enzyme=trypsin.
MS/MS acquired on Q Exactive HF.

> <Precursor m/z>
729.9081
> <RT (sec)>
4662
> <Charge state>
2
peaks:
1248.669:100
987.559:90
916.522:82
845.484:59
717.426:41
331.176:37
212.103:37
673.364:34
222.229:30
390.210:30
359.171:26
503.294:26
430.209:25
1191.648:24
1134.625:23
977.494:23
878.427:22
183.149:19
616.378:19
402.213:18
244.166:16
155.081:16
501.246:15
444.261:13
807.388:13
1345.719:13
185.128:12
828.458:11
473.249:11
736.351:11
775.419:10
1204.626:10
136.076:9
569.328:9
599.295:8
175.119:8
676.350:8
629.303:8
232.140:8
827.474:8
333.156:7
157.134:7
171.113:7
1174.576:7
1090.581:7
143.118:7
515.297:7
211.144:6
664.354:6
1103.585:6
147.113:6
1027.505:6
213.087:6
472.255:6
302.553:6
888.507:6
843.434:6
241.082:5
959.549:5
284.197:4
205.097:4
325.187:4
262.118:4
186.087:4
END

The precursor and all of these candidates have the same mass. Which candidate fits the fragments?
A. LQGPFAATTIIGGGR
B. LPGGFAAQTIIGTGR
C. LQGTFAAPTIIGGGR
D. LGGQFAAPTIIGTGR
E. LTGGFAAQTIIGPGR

B, that is, LPGGFAAQTIIGTGR. How many b and y ions match? 6 for A, 18 for B, 4 for C, 10 for D and 4 for E.

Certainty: 0.99
Fragment ions: 175.119 -> y1 | 232.140 -> y2 | 390.210 -> y4 | 503.294 -> y5 | 616.378 -> y6 | 717.426 -> y7 | 845.484 -> y8 | 916.522 -> y9 | 987.559 -> y10 | 1134.625 -> y11 | 1191.648 -> y12 | 1248.669 -> y13 | 1345.719 -> y14 | 673.364 -> y14++ | 211.144 -> b2 | 325.187 -> b4 | 472.255 -> b5 | 843.434 -> b9 | 827.474 -> y8-H2O | 828.458 -> y8-NH3 | 664.354 -> y14-H2O++ | 183.149 -> a2 | 444.261 -> a5 | 143.118 -> IG-CO internal | 155.081 -> PG internal | 171.113 -> IG internal | 212.103 -> PGG internal | 262.118 -> GGF internal | 284.197 -> IIG internal | 359.171 -> PGGF internal | 430.209 -> PGGFA internal | 501.246 -> PGGFAA internal
Likely co-fragmented peptide: FGQEEETYNIVAAHGYFGR/3 at m/z 730.01, with 205.097 -> b2 | 333.156 -> b3 | 599.295 -> y5 | 736.351 -> y6 | 807.388 -> y7 | 878.427 -> y8 | 977.494 -> y9 | 1090.581 -> y10 | 1204.626 -> y11